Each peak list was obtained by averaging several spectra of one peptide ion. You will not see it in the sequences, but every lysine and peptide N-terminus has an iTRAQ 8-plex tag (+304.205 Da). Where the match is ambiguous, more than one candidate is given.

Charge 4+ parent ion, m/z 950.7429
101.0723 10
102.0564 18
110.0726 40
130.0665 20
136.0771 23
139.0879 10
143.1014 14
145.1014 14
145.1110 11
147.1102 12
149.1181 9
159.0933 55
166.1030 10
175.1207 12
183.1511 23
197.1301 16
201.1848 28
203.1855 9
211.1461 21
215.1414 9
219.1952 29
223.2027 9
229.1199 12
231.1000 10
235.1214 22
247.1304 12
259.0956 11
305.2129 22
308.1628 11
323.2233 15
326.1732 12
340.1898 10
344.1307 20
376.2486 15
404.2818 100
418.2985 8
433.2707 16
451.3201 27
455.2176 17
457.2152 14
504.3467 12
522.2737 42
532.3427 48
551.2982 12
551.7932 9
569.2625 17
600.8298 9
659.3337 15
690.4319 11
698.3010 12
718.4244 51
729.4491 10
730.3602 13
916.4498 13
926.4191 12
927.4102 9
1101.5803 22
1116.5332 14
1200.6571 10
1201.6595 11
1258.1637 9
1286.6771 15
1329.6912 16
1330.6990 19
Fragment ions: y1 +R (175.1207), y4 +PYS (522.2737), y5 +H (659.3337), y6 +A (730.3602), y7 +W (916.4498), y9 +AE (1116.5332), b1 +A (376.2486), b2 +G (433.2707), b3 +V (532.3427), b4 +W (718.4244), b9 (1286.6771), a3 (504.3467), a4 (690.4319), int(PLE) (340.1898), int(PLED) (455.2176), int(PLEDN) (569.2625), imm. Q (101.0723), imm. E (102.0564), imm. H (110.0726), imm. Y (136.0771), imm. W (159.0933), whole tag (305.2129)
Call: AGVWPLEDNPLVNAPHIQSELVAEWAHPYSR
How sure: 0.90
Alternatives: -
Mods: only the fixed ones
Chemical formula: C167[13C]7H259N46[15N]O49
Monoisotopic mass: 3798.9425 Da
Bond coverage: 11 of 30
Source protein: Glycine dehydrogenase (decarboxylating) (gcvP, P33195)
Protein's organism: Escherichia coli
Order taken from the database: P5-N9, P10-V22, A23-E24, P28-S30

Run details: Sample from Escherichia coli. Fragmentation: HCD.